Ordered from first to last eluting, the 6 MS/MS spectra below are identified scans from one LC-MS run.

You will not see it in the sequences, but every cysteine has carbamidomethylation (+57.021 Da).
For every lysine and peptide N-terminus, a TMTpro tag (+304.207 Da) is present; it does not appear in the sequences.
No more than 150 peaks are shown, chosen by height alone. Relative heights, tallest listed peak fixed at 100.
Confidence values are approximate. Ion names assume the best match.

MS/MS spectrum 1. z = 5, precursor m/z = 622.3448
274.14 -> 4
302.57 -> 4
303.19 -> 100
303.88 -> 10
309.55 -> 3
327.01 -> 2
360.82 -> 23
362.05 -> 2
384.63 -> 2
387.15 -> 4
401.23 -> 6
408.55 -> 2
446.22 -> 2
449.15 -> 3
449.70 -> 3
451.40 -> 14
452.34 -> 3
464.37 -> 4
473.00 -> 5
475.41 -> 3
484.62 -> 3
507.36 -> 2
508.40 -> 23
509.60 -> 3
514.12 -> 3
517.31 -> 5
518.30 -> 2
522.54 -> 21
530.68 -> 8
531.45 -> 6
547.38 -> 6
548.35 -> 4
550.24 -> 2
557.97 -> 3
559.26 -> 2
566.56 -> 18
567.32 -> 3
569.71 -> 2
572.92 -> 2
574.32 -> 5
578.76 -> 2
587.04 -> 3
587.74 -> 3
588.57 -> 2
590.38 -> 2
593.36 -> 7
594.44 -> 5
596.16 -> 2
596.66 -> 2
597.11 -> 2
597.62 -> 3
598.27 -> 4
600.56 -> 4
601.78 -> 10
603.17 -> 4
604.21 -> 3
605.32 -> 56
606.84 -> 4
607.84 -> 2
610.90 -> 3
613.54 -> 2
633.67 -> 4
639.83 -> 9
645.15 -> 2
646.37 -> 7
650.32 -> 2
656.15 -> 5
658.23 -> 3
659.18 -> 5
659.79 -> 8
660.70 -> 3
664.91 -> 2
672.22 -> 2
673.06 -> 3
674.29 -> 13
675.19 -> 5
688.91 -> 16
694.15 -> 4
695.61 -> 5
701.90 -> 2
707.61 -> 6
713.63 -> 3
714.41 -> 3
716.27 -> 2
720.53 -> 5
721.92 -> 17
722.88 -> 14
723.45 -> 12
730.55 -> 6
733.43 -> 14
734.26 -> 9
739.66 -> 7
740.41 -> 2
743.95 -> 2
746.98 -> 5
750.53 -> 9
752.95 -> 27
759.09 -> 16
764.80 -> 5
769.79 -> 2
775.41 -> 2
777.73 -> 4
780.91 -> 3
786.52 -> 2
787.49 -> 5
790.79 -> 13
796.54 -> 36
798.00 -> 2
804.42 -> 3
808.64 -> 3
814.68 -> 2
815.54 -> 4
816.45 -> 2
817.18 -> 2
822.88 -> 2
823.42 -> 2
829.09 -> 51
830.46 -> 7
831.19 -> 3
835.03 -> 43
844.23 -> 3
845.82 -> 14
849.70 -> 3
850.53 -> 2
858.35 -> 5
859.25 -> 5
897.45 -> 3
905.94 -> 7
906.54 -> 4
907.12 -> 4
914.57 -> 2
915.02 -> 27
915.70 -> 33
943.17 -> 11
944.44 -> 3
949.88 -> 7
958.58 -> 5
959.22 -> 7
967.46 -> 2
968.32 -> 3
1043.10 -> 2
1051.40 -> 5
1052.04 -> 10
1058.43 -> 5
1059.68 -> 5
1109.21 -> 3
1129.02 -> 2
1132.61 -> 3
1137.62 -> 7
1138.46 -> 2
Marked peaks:
451.40	y1 +K
508.40	y2 +G
605.32	y3 +P
303.19	y3++
720.53	y4 +D
360.82	y4++
639.83	y9++
688.91	y16+++
721.92	y17+++ +V
522.54	b7++
915.02	b14++
1052.04	b16++ +SW
452.34	y1 M+1
First choice: VLTPTQVMNRPSSISWDGLDPGK with an M+1 precursor - 0.99
Formula: C125[13C]14H226N32[15N]4O41S | Matched intensity: 30% | Bond coverage: 8 of 22 | Protein match: Phosphatidylethanolamine-binding protein 1 (Pebp1, P70296) | Measured neutral mass: 3106.688 Da (M+1 peak) | Residues the ladder does not order: V1-Q6, M8-I14, S15-W16, D17-L19

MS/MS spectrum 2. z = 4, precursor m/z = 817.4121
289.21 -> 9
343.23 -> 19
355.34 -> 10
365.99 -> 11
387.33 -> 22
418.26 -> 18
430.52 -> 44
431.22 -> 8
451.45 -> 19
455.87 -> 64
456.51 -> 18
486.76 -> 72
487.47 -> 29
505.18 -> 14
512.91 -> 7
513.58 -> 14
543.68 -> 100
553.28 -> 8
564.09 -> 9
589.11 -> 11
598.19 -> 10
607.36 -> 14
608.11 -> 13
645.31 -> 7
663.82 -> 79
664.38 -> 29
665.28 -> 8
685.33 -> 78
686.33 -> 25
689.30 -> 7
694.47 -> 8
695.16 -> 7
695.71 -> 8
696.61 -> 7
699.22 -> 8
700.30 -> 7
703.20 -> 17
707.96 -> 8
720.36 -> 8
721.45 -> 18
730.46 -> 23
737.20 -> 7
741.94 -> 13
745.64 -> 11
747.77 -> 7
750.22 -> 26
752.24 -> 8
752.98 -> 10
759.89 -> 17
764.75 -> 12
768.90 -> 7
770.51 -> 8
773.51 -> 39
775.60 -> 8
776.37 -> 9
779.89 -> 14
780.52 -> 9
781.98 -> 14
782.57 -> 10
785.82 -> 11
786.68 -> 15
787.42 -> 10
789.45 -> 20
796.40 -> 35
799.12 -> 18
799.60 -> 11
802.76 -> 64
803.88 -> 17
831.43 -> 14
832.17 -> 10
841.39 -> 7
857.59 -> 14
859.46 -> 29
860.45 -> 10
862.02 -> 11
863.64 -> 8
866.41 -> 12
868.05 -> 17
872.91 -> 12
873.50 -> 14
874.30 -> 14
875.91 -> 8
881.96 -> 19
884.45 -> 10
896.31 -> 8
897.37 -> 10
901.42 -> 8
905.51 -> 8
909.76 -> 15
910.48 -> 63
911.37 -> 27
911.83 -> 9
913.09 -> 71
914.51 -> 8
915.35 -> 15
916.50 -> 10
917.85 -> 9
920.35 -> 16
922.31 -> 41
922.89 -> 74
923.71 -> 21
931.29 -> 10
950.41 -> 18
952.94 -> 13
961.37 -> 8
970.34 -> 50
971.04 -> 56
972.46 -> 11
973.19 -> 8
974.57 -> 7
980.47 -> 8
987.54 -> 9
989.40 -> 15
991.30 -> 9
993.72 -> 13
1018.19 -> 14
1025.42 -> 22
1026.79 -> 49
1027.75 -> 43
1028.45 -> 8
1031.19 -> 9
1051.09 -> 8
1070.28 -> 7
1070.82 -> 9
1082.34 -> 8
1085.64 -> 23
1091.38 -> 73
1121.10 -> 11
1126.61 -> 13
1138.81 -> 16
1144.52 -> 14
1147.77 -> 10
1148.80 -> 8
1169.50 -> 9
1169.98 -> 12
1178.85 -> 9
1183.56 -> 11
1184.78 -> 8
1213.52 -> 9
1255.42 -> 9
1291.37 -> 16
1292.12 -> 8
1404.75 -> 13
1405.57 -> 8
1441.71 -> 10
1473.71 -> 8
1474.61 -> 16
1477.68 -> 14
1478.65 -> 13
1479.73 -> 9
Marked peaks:
289.21	y3 +GGR
418.26	y4 +E
685.33	y7 +PGL
910.48	y9 +PQ
455.87	y9++
1025.42	y10 +D
1126.61	y11 +T
645.31	y12++ +Y
1404.75	y13 +D
802.76	y15++ +TV
884.45	y16++ +Y
913.09	y17++ +G
970.34	y18++ +D
1026.79	y19++ +L
1091.38	y20++ +Q
1147.77	y21++ +L
505.18	b2 +AE
730.46	b4 +PQ
859.46	b5 +E
972.46	b6 +L
1085.64	b7 +L
1441.71	b10 +QLD
881.96	b13++ +GYT
1070.82	b16++ +VDY
1121.10	b17++ +T
1178.85	b18++ +D
1291.37	b20++ +PQ
841.39	b5-H2O
686.33	y7 M+1
860.45	b5 M+1
911.37	y9 M+1
1405.57	y13 M+1
First choice: AEPQELLQLDGYTVDYTDPQPGLEGGR with an M+1 precursor - 0.99
Formula: C137[13C]7H222N34[15N]2O50 | Matched intensity: 32% | Bond coverage: 19 of 26 | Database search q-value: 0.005 | Protein match: Calcium-dependent secretion activator 1 (Cadps, Q80TJ1) | Measured neutral mass: 3265.619 Da (M+1 peak) | Residues the ladder does not order: A1-E2, P3-Q4, P19-Q20, P21-L23, G25-R27

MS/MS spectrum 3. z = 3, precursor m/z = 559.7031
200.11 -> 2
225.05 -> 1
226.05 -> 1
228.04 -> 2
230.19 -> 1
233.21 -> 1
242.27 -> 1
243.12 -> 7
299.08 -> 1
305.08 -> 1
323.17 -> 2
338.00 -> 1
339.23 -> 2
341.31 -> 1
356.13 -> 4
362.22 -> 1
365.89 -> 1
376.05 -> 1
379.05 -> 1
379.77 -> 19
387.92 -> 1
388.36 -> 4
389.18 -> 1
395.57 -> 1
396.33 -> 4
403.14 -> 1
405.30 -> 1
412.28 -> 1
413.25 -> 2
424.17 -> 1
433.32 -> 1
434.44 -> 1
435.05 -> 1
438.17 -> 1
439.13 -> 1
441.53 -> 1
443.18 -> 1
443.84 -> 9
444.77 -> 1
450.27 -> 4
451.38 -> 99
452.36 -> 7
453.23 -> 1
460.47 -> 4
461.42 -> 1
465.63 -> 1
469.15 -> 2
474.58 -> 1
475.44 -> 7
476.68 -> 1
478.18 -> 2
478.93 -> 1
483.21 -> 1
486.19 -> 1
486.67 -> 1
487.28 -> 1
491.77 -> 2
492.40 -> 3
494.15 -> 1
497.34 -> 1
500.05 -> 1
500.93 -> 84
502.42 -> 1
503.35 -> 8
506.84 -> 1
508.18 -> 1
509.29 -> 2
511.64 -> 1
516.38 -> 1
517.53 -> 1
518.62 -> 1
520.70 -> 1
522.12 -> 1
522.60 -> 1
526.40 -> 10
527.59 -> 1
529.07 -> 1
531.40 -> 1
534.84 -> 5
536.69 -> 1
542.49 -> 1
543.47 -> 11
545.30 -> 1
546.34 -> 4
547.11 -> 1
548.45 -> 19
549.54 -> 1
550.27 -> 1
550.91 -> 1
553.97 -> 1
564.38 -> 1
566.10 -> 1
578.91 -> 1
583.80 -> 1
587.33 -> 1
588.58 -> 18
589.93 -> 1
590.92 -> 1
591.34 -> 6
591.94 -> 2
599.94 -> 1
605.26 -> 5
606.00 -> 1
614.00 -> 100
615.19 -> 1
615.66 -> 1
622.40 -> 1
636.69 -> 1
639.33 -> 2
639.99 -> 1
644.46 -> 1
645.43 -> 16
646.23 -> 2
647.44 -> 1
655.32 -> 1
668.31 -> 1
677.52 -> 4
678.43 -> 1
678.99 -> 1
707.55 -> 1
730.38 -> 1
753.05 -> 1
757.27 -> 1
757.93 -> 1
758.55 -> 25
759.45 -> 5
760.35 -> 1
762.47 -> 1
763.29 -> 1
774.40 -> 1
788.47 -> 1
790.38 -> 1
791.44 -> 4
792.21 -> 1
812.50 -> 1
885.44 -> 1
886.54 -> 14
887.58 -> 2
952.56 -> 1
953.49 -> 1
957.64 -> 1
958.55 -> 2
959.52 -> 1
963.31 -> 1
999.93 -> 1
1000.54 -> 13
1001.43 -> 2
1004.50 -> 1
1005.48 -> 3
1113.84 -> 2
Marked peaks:
451.38	y1 +K
677.52	y3 +LL
339.23	y3++
791.44	y4 +N
396.33	y4++
460.47	y5++ +Q
475.44	b2 +GL
588.58	b3 +L
645.43	b4 +G
758.55	b5 +L
379.77	b5++
886.54	b6 +Q
443.84	b6++
1000.54	b7 +N
500.93	b7++
614.00	b9++ +LL
546.34	y2-H2O
548.45	b8-H2O++
452.36	y1 M+1
678.43	y3 M+1
759.45	b5 M+1
887.58	b6 M+1
1001.43	b7 M+1
First choice: GLLGLQNLLK - 0.99
Formula: C65[13C]14H139N15[15N]4O19 | Matched intensity: 73% | Bond coverage: 7 of 9 | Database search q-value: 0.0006 | Measured neutral mass: 1676.087 Da | Residues the ladder does not order: G1-L2

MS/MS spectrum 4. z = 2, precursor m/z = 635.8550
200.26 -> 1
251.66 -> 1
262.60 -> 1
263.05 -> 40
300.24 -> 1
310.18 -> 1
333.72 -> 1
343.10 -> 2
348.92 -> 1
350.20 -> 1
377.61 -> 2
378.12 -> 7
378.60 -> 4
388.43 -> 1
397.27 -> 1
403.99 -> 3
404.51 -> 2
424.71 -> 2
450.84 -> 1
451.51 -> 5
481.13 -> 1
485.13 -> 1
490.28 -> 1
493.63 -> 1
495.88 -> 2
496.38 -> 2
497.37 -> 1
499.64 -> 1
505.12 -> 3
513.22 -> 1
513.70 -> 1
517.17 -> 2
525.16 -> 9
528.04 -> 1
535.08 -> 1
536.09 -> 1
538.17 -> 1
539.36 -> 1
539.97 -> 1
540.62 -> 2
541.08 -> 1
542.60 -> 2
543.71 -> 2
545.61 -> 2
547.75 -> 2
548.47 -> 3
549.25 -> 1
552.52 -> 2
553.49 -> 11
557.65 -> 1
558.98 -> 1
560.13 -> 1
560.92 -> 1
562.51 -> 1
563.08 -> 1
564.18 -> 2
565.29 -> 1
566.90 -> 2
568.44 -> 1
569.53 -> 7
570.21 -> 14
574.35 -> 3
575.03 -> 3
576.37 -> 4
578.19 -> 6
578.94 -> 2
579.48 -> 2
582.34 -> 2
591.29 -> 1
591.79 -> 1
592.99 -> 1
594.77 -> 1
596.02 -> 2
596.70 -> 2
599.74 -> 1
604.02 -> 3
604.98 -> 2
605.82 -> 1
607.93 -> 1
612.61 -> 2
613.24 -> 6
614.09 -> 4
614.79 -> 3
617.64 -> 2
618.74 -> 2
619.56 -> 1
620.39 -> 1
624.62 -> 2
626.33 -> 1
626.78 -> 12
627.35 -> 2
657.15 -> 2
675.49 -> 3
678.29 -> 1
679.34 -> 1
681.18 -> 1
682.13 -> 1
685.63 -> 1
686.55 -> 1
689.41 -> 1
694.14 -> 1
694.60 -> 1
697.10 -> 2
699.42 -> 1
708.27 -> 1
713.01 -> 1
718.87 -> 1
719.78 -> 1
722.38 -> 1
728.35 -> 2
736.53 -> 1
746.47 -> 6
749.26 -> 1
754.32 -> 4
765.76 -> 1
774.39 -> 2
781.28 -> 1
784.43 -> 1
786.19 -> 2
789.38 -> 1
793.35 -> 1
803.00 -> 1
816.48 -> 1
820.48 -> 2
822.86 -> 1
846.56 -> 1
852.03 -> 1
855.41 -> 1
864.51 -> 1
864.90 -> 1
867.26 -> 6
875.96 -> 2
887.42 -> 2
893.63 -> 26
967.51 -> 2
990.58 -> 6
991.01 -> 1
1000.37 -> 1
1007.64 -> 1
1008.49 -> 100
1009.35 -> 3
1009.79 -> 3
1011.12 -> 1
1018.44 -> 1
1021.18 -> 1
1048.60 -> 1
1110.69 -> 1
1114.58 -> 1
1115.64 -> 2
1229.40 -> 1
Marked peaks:
263.05	y2 +PF
378.12	y3 +D
525.16	y4 +F
754.32	y7 +GTA
574.35	b3 +VLG
675.49	b4 +T
746.47	b5 +A
893.63	b6 +F
1008.49	b7 +D
578.19	y5-H2O
728.35	b5-H2O
990.58	b7-H2O
626.78	parent-H2O++
1009.35	b7 M+1
First choice: VLGTAFDPF - 0.99
Formula: C55[13C]7H92N10[15N]2O16 | Matched intensity: 49% | Bond coverage: 6 of 8 | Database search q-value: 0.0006 | Protein match: Heat shock protein 105 kDa (Hsph1, Q61699) | Measured neutral mass: 1269.695 Da | Residues the ladder does not order: V1-L2, P8-F9

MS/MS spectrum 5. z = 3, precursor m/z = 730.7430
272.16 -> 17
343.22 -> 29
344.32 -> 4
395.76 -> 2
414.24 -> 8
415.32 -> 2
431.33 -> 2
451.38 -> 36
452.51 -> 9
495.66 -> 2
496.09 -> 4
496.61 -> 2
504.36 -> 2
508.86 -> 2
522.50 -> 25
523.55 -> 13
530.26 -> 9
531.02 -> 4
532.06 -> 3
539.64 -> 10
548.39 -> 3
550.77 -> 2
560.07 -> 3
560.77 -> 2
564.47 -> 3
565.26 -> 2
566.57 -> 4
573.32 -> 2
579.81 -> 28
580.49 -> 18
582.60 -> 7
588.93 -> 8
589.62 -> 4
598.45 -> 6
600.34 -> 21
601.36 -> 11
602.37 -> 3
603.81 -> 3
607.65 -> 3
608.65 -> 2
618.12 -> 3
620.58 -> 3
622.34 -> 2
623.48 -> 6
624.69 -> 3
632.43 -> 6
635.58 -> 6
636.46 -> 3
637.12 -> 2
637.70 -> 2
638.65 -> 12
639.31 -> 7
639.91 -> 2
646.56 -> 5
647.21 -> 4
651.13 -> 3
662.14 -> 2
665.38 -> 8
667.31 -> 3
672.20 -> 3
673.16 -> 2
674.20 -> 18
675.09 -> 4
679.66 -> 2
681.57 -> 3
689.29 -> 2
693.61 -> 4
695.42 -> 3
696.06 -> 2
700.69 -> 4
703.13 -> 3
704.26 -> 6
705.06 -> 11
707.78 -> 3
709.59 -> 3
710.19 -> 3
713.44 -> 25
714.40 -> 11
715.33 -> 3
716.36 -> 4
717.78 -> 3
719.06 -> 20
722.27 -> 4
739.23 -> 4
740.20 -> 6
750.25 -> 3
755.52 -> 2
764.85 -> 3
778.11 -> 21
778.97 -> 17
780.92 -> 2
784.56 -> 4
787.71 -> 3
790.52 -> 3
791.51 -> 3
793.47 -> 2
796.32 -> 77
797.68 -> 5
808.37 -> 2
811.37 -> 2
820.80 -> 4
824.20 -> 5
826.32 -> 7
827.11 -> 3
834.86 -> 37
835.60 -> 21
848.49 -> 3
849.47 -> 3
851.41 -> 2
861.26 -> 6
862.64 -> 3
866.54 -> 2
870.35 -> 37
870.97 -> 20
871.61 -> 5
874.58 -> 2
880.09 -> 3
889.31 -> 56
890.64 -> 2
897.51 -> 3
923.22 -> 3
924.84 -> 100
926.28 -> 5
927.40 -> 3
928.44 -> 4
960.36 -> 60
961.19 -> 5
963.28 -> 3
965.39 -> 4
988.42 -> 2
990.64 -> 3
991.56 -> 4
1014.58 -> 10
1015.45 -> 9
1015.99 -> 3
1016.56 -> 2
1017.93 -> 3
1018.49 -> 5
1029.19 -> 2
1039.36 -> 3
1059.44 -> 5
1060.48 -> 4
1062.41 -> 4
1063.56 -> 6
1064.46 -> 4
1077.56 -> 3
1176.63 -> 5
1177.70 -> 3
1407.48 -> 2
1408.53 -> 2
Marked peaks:
272.16	y2 +PR
343.22	y3 +A
414.24	y4 +A
600.34	y5 +W
713.44	y6 +I
1014.58	y9 +STL
665.38	y12++ +ESV
790.52	b5
990.64	b7 +AE
1077.56	b8 +S
1176.63	b9 +V
796.32	b13++
889.31	b14++ +W
924.84	b15++ +A
960.36	b16++ +A
579.81	b9-H2O++
674.20	b11-H2O++
415.32	y4 M+1
601.36	y5 M+1
714.40	y6 M+1
1177.70	b9 M+1
First choice: LDSGLAESVSTLIWAAPR - 0.90
Formula: C92[13C]7H161N23[15N]2O30 | Matched intensity: 41% | Bond coverage: 10 of 17 | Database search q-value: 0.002 | Protein match: IST1 homolog (Ist1, Q9CX00) | Measured neutral mass: 2189.207 Da | Residues the ladder does not order: L1-L5, S10-L12, P17-R18

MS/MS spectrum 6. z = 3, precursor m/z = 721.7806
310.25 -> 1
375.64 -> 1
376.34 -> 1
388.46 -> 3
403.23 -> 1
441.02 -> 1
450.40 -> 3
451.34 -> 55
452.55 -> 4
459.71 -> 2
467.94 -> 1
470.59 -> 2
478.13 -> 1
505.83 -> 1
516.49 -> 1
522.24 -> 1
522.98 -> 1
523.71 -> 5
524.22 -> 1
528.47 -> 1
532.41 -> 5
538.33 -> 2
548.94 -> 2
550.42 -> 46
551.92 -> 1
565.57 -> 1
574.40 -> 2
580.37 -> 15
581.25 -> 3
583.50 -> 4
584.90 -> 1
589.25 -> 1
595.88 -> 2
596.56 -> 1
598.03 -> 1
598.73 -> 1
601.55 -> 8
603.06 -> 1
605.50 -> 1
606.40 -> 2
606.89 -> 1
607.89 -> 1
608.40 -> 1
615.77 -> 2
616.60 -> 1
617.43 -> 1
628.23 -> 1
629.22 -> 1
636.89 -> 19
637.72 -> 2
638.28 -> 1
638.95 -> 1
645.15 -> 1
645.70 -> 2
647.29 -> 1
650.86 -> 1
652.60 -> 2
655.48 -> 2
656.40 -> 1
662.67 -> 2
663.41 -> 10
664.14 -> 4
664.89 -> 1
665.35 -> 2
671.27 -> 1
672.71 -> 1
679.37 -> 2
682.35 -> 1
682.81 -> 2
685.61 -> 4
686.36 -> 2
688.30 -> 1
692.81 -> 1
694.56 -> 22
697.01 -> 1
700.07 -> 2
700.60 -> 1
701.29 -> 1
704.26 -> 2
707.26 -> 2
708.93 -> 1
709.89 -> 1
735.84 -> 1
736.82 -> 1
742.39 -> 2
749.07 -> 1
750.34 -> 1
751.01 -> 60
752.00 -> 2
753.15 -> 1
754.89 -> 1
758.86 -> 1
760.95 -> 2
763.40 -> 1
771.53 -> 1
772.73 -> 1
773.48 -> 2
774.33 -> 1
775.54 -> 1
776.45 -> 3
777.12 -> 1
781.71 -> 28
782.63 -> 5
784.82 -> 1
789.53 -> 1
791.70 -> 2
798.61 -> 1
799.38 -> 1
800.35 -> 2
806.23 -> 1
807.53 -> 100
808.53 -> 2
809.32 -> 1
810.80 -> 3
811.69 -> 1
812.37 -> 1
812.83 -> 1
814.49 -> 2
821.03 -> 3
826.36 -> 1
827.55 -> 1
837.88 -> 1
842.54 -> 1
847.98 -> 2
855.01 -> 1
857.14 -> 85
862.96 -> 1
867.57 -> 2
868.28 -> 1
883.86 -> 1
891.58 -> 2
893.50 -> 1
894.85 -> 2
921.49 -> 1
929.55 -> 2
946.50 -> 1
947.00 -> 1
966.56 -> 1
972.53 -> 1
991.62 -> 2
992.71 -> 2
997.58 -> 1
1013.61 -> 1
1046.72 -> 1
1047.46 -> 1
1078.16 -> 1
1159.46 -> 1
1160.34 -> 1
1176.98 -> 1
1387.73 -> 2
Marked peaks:
451.34	y1 +K
550.42	y2 +V
663.41	y3 +L
776.45	y4 +L
574.40	b3 +AVV
523.71	b7++
580.37	b8++ +L
636.89	b9++ +L
694.56	b10++ +D
751.01	b11++ +L
807.53	b12++ +L
857.14	b13++ +V
532.41	y2-H2O
685.61	b10-H2O++
First choice: AVVNTQELLDLLVK - 0.99
Formula: C86[13C]14H173N19[15N]4O28 | Matched intensity: 65% | Bond coverage: 8 of 13 | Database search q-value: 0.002 | Protein match: Pre-mRNA-processing-splicing factor 8 (Prpf8, Q99PV0) | Measured neutral mass: 2162.320 Da | Residues the ladder does not order: A1-V3, N4-E7

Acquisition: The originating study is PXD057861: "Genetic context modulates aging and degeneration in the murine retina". Sample source (organism): Mus musculus. Sample details: material: retina; mixed conditions: nine mouse strains at 4, 12 and 18 months, both sexes, plus pooled carrier channel. Enzyme: trypsin. MS2 spectra: CID, acquired on Orbitrap Eclipse. Fragment masses are of low resolution, good to about 0.5 m/z.